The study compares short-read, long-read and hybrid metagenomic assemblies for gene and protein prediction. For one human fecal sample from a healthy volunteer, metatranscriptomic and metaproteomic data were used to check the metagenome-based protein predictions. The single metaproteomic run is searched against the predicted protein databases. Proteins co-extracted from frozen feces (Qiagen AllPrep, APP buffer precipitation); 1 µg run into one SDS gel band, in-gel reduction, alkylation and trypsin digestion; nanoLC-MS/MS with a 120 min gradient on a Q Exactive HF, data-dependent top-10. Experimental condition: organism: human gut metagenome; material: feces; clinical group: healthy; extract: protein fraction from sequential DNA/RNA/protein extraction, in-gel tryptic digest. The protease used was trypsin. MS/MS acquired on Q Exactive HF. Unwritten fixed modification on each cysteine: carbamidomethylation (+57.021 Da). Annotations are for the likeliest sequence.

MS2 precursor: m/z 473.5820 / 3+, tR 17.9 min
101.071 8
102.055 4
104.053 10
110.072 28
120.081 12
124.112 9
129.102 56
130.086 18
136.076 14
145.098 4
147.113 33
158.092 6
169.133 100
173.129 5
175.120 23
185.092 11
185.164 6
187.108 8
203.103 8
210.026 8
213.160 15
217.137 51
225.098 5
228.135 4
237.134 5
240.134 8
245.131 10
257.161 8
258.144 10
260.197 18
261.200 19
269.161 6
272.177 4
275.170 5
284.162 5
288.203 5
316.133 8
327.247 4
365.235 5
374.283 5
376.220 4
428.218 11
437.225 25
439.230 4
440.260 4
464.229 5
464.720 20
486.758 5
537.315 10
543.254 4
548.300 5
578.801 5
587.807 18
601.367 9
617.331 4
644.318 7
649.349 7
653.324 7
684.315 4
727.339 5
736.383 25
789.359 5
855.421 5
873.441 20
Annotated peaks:
147.113: y(1)
275.170: y(2)
376.220: y(3)
548.300: y(5)
649.349: y(6)
736.383: y(7)
873.441: y(8)
437.225: y(8)++
486.758: y(9)++
587.807: y(11)++
653.324: y(12)++
245.131: b(2)
129.102: y(1)-H2O
130.086: y(1)-NH3
257.161: y(2)-H2O
258.144: y(2)-NH3
855.421: y(8)-H2O
428.218: y(8)-H2O++
578.801: y(11)-H2O++
644.318: y(12)-H2O++
217.137: a(2)
439.230: internal TTVH
101.071: imm(Q)
104.053: imm(M)
110.072: imm(H)
Match: LMTTVHSTTATQK
Confidence in the match: almost certain
PTMs: none
Molecular formula: C59H103N17O21S
Calculated mass: 1417.7235 Da
Mass error: +0.5 ppm
Cleavages seen: 10 of 12
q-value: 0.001
Termini: one end was not made by the enzyme
Residues the ladder does not order: T9-A10